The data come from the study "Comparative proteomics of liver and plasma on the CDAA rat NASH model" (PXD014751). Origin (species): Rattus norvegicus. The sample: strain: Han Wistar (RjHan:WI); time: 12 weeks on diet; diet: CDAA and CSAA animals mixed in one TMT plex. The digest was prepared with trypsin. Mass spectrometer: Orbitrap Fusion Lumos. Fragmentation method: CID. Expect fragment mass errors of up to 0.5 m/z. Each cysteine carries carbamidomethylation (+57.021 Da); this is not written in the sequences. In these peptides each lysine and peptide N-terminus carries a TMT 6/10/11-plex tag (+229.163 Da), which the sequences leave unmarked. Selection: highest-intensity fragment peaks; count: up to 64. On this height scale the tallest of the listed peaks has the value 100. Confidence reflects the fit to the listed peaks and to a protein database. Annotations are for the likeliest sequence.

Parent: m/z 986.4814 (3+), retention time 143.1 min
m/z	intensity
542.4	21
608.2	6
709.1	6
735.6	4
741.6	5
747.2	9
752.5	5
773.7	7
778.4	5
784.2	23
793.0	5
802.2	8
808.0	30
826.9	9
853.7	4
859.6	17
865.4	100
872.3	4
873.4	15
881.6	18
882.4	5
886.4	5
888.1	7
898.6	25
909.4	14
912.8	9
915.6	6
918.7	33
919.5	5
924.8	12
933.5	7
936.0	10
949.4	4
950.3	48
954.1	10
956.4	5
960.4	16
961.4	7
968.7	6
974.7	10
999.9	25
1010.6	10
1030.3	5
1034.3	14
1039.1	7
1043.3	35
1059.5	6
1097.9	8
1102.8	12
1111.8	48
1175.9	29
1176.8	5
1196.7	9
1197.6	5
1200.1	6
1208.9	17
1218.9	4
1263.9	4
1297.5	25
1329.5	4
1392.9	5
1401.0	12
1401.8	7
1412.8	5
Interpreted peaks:
  608.2 y5
  873.4 y7
  960.4 y8
  1059.5 y9
  709.1 y10^2
  974.7 y15^2
  1039.1 y16^2
  1208.9 y19^2
  542.4 b3
  752.5 b5
  1010.6 b7
  1196.7 b9
  1412.8 b11
  950.3 b13^2
  999.9 b14^2
  1043.3 b15^2
  1111.8 b16^2
  1175.9 b17^2
  784.2 b17^3
  808.0 b18^3
  826.9 b19^3
  1297.5 b20^2
  865.4 b20^3
  918.7 b21^3
  1034.3 b15-H2O^2
  1102.8 b16-H2O^2
  881.6 b6 or y13^2
  961.4 y8 isotope
  1197.6 b9 isotope
Top candidate: ALQPLEEGESEEKVSHQAGDCW (near certain, 99%)
Monoisotopic mass: 2956.4278 Da; Error: -1.9 ppm; Bonds covered: 16 of 21; Protein match: Major vault protein (Mvp, Q62667); Taxon: Rattus norvegicus; Precursor neutral mass: 2956.422 Da